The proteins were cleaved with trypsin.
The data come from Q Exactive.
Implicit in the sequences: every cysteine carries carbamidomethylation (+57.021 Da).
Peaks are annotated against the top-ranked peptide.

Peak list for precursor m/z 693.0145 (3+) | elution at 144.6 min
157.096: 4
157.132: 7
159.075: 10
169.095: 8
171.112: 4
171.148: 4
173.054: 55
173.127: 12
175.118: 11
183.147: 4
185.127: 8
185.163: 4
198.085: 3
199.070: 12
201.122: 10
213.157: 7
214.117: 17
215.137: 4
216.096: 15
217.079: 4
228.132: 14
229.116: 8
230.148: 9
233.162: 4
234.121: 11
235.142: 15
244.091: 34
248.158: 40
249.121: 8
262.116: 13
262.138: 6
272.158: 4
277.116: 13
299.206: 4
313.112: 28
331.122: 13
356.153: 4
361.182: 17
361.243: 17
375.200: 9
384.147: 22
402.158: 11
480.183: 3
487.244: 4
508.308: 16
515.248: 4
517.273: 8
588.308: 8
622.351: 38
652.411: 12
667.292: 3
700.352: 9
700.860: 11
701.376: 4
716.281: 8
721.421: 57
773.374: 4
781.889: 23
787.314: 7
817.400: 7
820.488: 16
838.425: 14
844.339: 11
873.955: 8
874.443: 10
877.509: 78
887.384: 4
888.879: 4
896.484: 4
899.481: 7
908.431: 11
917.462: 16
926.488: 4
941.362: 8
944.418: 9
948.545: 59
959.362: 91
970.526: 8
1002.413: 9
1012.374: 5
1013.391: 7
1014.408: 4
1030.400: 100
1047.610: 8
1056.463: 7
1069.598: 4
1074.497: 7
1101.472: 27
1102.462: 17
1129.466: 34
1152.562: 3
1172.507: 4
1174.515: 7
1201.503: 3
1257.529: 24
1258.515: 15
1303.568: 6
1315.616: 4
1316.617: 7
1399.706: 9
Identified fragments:
157.10 → int. GV
157.13 → int. AL-28
159.08 → int. AS
171.11 → int. AV
173.05 → b2
185.13 → int. AL
214.12 → int. VN
215.14 → int. IT
216.10 → a3
228.13 → int. VAG
230.15 → y2-18
234.12 → int. NF-28
244.09 → b3
248.16 → y2
262.12 → int. NF
272.16 → int. SAL
313.11 → b4-18
331.12 → b4
361.18 → int. VNF
361.24 → y3
375.20 → int. NFI
384.15 → b5-18
402.16 → b5
487.24 → a6
508.31 → y4
515.25 → b6
622.35 → y5
700.35 → y14^2
721.42 → y6
773.37 → y15-17^2
781.89 → y15^2
820.49 → y7
838.43 → y16^2
873.96 → y17^2
877.51 → y8
917.46 → y18^2
941.36 → b10-18
948.55 → y9
959.36 → b10
1030.40 → b11
1047.61 → y10
1101.47 → a12
1129.47 → b12
1257.53 → b14
1399.71 → y14
Interpretation: DGASALYGSDAVAGVVNFITK plus a sodium ion in place of a proton (+21.982 Da), site not determined, fairly high
Observed mass: 2076.022 Da